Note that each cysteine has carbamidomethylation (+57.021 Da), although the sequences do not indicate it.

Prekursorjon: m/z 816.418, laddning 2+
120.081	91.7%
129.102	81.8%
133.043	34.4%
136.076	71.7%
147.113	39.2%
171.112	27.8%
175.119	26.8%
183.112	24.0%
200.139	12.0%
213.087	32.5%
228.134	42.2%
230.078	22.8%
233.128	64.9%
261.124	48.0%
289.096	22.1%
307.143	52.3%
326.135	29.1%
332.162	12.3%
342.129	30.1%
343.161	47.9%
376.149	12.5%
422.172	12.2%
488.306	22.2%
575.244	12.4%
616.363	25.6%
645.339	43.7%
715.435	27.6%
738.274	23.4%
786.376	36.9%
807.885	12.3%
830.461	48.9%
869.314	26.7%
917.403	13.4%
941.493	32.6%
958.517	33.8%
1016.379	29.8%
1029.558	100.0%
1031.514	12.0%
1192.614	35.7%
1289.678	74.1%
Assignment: INDPYAQDVQDLLK
Probability correct: 99%
Elemental formula: C72H114N18O25 | Organism: Dreissena polymorpha | Precursor neutral mass: 1630.821 Da
Explained peaks: 129.102 y1-H2O+; 136.076 immonium Y; 147.113 y1+; 200.139 a2+; 213.087 int(DP); 228.134 b2+; 230.078 int(ND); 233.128 int(PY-CO); 261.124 int(PY); 326.135 b3-NH3+; 332.162 int(PYA); 343.161 b3+; 376.149 int(DPY); 488.306 y4+; 575.244 int(PYAQD); 616.363 y5+; 645.339 y11++; 715.435 y6+; 830.461 y7+; 917.403 b8+; 941.493 y8-NH3+; 958.517 y8+; 1029.558 y9+; 1192.614 y10+; 1289.678 y11+
Probable co-eluting peptide: VKNSNPEDFLCQFMNSDDCK (3+), giving 307.143 y2+; 422.172 y3+; 738.274 y6+; 869.314 y7+; 1016.379 y8+

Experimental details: The sample was sourced from Dreissena polymorpha. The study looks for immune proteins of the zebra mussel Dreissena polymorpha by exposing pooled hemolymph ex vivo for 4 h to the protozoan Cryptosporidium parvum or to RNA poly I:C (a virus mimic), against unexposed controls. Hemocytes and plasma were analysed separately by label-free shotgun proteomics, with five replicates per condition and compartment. The peptides result from digestion with trypsin. The spectra were recorded on Q Exactive HF.